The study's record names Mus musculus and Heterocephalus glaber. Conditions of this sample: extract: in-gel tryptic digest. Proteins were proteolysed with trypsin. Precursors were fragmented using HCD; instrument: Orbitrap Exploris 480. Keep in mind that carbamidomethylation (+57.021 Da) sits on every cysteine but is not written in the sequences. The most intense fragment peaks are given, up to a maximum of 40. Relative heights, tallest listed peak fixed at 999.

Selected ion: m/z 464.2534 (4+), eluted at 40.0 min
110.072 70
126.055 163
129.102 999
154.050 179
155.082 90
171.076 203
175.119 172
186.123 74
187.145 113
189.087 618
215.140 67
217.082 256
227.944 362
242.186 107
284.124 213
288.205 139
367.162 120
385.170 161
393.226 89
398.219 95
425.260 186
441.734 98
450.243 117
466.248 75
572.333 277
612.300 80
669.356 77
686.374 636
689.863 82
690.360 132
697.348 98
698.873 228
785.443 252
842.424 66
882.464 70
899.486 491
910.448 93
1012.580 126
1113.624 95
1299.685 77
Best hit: SELKPGETINVNFHLR (99%)
Mods: none
Formula: C82H132N24O25
Monoisotopic mass: 1852.9795 Da
Error: +2.7 ppm
Precursor neutral mass: 1852.984 Da
Order not shown by the fragments: S1-E2, L3-K4, G6-E7
Peaks accounted for: 686.374 -> y_5+, 189.087 -> a_2+, 899.486 -> y_7+, 572.333 -> y_4+, 217.082 -> b_2+, 785.443 -> y_6+, 698.873 -> y_12++, 284.124 -> int. PGE, 425.260 -> y_3+, 175.119 -> y_1+, 385.170 -> int. PGET, 288.205 -> y_2+, 690.360 -> y_12-NH3++, 1012.580 -> y_8+, 450.243 -> y_7++, 187.145 -> int. TI-CO, 242.186 -> int. LK, 441.734 -> y_7-NH3++, 398.219 -> int. FHL, 1113.624 -> y_9+, 155.082 -> int. PG, 393.226 -> y_6++, 689.863 -> y_12-H2O++, 612.300 -> int. PGETIN, 669.356 -> y_5-NH3+, 1299.685 -> y_11+, 466.248 -> y_12+++, 110.072 -> imm. H, 882.464 -> y_7-NH3+, 215.140 -> int. TI, 842.424 -> b_8+